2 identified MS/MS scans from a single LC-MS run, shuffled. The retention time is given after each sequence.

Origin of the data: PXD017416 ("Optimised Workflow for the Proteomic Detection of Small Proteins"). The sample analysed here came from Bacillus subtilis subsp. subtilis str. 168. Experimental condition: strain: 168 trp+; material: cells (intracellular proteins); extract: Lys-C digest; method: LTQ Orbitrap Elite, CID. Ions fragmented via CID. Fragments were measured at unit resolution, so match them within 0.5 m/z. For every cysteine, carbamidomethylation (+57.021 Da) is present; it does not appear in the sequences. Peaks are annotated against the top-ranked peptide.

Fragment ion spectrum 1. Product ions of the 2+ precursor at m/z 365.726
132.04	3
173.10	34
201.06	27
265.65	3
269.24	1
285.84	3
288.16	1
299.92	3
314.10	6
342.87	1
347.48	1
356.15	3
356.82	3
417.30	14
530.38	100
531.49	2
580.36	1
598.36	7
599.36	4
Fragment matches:
- 132.04: y1 +I
- 288.16: y3 +GV
- 530.38: y5 +KN
- 265.65: y5 2+
- 201.06: b2 +SL
- 599.36: b6
- 173.10: a2
- 356.82: precursor-H2O 2+
- 531.49: y5 13C
Suggested sequence: SLKNGVI
Est. probability: 0.85
Alternative assignments: none of these, 0.15
Eluted at 30.0 min

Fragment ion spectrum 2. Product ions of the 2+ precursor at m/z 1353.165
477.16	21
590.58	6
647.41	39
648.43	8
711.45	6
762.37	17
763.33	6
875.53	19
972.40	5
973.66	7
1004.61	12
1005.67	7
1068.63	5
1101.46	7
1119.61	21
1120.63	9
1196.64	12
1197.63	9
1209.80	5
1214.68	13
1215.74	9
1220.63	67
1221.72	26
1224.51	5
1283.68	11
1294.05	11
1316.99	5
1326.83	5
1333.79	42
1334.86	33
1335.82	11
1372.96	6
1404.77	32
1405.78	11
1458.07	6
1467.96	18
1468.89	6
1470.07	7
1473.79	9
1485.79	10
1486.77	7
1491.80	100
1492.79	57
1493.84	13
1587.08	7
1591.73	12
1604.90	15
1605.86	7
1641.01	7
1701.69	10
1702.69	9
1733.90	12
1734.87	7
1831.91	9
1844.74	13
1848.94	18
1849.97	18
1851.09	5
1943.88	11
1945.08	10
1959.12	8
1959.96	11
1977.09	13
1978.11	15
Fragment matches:
- 590.58: y5
- 647.41: y6 +G
- 762.37: y7 +D
- 875.53: y8 +I
- 1004.61: y9 +E
- 1119.61: y10 +D
- 1220.63: y11 +T
- 1333.79: y12 +L
- 1404.77: y13 +A
- 1491.80: y14 +S
- 1604.90: y15 +I
- 1733.90: y16 +E
- 1848.94: y17 +D
- 1977.09: y18 +Q
- 1209.80: y22 2+
- 972.40: b9
- 1214.68: b11 +EI
- 1485.79: b14 +SAL
- 1943.88: b18
- 1473.79: y14-H2O
- 1831.91: y17-NH3
- 1959.12: y18-H2O
- 1959.96: y18-NH3
- 711.45: b7-H2O
- 1196.64: b11-H2O
- 1283.68: b12-H2O
- 648.43: y6 13C
- 763.33: y7 13C
- 1005.67: y9 13C
- 1120.63: y10 13C
- 1215.74: b11 13C
- 1221.72: y11 13C
- 1334.86: y12 13C
- 1405.78: y13 13C
- 1486.77: b14 13C
- 1492.79: y14 13C
- 1605.86: y15 13C
- 1734.87: y16 13C
- 1849.97: y17 13C
- 1945.08: b18 13C
- 1978.11: y18 13C
Suggested sequence: ATDLQSIQDEISALTDEIDGISNRT
Est. probability: 0.99
Alternative assignments: none in contention
Eluted at 72.2 min